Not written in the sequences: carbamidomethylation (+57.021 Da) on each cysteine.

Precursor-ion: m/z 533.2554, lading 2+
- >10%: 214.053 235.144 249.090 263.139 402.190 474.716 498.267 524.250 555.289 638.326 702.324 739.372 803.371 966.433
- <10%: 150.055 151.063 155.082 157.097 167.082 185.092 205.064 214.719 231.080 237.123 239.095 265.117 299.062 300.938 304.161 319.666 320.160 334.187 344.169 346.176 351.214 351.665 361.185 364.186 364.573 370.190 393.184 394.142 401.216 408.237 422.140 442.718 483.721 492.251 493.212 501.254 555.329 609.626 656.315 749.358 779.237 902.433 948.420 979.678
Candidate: VYTM[Oxidation]GPPRE
ID confidence: high
Modifications: oxidation on M4
Molecular formula: C46H72N12O15S
Calculated monoisotopic mass: 1064.4961 Da
Error: +0.2 ppm
Bonds covered: 7 of 8
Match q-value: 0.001
Neutral mass: 1064.496 Da
Termini: one end was not made by the enzyme
Order taken from the database: R8-E9
Explained peaks: {"y5": 555.289, "a2": 235.144, "y7": 803.371, "y7-CH4SO": 739.372, "y6": 702.324, "b2": 263.139, "y4": 498.267, "y7²⁺": 402.190, "y8-H2O²⁺": 474.716, "y6-CH4SO": 638.326, "y8": 966.433, "internal TM[Oxidation]": 249.090, "prec-H2O²⁺": 524.250, "y3": 401.216, "b3": 364.186, "y6²⁺": 351.665, "internal YT-CO": 237.123, "internal TM[Oxidation]-H2O": 231.080, "internal YT": 265.117, "y2": 304.161, "b3-H2O": 346.176, "y8²⁺": 483.721, "y8-CH4SO": 902.433, "y7-CH4SO²⁺": 370.190, "y7-H2O²⁺": 393.184, "internal M[Oxidation]G": 205.064, "internal PPR": 351.214, "y6-CH4SO²⁺": 319.666, "prec-CH4SO²⁺": 501.254, "y8-H2O": 948.420, "b4-H2O": 493.212, "internal GPPR": 408.237, "internal GP": 155.082}

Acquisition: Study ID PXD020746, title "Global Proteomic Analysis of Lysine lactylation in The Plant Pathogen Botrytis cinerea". Sample conditions: organism: Botrytis cinerea; strain: B05.10; material: mycelium; genotype: wild type; medium: YEPD; extract: anti-lactyllysine enriched tryptic peptides. Digestion enzyme: trypsin. Setup: Q Exactive HF, HCD.